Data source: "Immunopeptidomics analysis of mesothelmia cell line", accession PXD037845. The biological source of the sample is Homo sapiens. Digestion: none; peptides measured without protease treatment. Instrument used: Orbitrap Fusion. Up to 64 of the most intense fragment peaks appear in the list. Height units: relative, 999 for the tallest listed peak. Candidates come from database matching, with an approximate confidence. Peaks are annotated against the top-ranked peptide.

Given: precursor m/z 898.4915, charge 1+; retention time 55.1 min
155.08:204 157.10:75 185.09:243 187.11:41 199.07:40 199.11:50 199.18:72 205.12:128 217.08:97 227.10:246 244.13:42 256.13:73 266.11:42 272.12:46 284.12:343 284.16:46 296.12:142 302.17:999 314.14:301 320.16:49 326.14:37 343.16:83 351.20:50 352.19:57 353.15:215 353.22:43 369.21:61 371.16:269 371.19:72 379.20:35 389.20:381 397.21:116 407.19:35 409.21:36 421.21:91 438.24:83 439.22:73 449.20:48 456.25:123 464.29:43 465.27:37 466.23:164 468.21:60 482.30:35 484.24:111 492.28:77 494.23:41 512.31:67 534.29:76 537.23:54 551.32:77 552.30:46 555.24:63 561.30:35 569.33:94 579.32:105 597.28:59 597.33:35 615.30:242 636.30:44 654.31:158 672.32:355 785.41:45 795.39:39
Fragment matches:
* 205.12 = y2
* 302.17 = y3
* 389.20 = y4
* 615.30 = y6
* 672.32 = y7
* 785.41 = y8
* 597.33 = b6
* 187.11 = y2-H2O
* 284.16 = y3-H2O
* 371.19 = y4-H2O
* 654.31 = y7-H2O
* 492.28 = b5-H2O
* 579.32 = b6-H2O
* 199.18 = a2
* 569.33 = a6
* 266.11 = internal-GPE-H2O
* 272.12 = internal-SPS
* 284.12 = internal-GPE
* 296.12 = internal-PES-H2O
* 314.14 = internal-PES
* 371.16 = internal-GPES
* 397.21 = internal-IGPE
Sequence: LIGPESPSV (prob. 99%)
Chemical formula: C40H67N9O14 | Precursor mass error: +3.9 ppm | Bond coverage: 6 of 8 | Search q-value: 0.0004 | Neutral mass: 897.484 Da